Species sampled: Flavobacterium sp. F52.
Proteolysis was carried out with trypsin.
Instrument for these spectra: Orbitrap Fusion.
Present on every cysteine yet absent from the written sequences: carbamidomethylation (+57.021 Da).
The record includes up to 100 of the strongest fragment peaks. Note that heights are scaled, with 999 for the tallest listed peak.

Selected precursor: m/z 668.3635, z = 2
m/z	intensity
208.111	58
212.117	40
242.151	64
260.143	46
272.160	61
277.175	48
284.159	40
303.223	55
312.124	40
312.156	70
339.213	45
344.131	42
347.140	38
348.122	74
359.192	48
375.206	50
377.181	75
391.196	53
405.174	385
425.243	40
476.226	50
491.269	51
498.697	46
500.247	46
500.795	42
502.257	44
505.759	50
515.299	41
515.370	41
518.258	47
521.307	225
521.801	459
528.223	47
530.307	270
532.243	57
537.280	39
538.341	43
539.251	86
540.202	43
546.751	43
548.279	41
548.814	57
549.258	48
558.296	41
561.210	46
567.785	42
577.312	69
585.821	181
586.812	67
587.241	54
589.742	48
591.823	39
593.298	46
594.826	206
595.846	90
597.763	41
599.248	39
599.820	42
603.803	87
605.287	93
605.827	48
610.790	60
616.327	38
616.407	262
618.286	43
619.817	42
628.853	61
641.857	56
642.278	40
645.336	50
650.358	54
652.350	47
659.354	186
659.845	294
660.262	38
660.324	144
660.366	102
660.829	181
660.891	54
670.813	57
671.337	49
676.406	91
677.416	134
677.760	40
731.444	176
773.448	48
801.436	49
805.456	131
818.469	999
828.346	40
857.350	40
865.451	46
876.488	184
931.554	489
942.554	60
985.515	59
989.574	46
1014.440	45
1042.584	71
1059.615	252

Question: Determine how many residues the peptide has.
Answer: 11 residues long.

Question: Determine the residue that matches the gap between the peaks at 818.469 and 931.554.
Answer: The difference is 113.085, which corresponds to leucine or isoleucine (L/I), residue mass 113.084.

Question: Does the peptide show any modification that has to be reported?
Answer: No, none.

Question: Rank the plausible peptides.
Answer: FEQLSDTLVKR (confidence 0.99)

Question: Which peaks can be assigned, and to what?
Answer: 377.181: a3 | 405.174: b3 | 500.247: b4-18 | 515.370: y4 | 518.258: b4 | 521.307: y9-18^2 | 521.801: y9-17^2 | 530.307: y9^2 | 585.821: y10-18^2 | 594.826: y10^2 | 605.287: b5 | 616.407: y5 | 659.354: parent-18^2 | 659.845: parent-17^2 | 731.444: y6 | 801.436: y7-17 | 818.469: y7 | 931.554: y8 | 1042.584: y9-17 | 1059.615: y9
Probable second peptide in the scan: MESIAEPYIKR [z=2] - 348.122: b3 | 532.243: b5 | 676.406: y5 | 805.456: y6 | 876.488: y7 | 989.574: y8